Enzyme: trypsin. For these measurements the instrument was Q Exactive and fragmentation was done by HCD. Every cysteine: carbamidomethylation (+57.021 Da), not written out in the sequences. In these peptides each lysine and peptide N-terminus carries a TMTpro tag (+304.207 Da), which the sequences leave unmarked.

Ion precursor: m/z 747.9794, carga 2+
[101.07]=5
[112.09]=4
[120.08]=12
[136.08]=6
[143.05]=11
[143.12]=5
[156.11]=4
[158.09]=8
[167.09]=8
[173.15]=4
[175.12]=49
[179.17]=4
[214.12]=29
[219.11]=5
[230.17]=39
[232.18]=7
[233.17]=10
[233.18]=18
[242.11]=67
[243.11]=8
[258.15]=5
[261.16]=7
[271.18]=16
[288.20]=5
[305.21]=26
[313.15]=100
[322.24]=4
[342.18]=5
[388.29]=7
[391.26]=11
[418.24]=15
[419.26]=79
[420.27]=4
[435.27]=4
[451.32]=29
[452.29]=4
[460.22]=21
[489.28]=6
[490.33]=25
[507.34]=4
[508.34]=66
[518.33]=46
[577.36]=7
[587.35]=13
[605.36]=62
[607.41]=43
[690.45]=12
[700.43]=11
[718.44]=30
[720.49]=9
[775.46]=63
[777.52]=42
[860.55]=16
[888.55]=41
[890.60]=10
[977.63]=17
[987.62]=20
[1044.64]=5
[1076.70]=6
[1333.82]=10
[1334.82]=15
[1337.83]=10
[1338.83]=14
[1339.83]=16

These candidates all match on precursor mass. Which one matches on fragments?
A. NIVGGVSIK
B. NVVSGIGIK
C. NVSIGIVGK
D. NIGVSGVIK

C (NVSIGIVGK).

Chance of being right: 0.99
Fragment annotation:
b1: 419.26
y2: 508.34
b5: 775.46
b3: 605.36
b2: 518.33
y3: 607.41
y5: 777.52
b6: 888.55
b4: 718.44
y1: 451.32
intact tag: 305.21
a2: 490.33
b7: 987.62
y7: 977.63
a6: 860.55
b3-H2O: 587.35
a4: 690.45
a1: 391.26
b4-H2O: 700.43
y6: 890.60
y4: 720.49
a3: 577.36
y8: 1076.70
SIG internal: 258.15
b8: 1044.64